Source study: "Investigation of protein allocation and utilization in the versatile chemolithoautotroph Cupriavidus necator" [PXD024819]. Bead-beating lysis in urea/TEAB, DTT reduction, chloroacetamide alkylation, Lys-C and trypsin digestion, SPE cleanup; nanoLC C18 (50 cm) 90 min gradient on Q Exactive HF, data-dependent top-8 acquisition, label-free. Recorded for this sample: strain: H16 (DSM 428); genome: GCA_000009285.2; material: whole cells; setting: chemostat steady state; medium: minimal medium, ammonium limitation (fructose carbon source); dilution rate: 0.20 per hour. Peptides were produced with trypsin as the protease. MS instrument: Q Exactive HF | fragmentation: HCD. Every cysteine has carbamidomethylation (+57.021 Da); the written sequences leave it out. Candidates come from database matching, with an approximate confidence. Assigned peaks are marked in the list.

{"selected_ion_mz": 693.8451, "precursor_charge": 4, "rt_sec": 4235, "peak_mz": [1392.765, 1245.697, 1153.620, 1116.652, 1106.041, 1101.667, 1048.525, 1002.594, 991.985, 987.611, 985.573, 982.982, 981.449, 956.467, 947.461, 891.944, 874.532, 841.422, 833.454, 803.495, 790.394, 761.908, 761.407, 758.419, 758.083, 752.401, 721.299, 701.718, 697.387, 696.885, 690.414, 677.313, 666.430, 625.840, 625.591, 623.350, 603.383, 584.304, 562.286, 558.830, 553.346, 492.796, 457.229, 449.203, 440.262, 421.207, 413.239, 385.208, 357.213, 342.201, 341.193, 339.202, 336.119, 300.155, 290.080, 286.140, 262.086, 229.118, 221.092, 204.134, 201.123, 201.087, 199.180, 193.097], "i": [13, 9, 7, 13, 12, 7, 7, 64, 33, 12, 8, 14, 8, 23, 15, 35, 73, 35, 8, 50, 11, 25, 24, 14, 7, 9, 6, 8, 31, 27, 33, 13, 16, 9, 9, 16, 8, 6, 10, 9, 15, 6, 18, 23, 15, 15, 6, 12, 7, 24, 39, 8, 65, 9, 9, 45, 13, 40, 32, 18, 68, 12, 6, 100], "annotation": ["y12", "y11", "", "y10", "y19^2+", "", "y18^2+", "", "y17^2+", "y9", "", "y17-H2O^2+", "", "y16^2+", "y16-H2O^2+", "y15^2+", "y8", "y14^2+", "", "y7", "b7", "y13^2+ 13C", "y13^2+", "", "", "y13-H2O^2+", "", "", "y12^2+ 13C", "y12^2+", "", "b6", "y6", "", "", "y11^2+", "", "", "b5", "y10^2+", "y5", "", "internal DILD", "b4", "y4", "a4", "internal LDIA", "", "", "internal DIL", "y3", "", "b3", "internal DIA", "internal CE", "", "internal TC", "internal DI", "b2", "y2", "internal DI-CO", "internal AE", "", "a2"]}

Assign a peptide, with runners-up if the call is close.
GYDILDIAETCEFEEIAHLLVHGK
Match probability: 99%

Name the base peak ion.
m/z 193.097 = a2; the first 2 residues (GY), charge 1+, minus CO.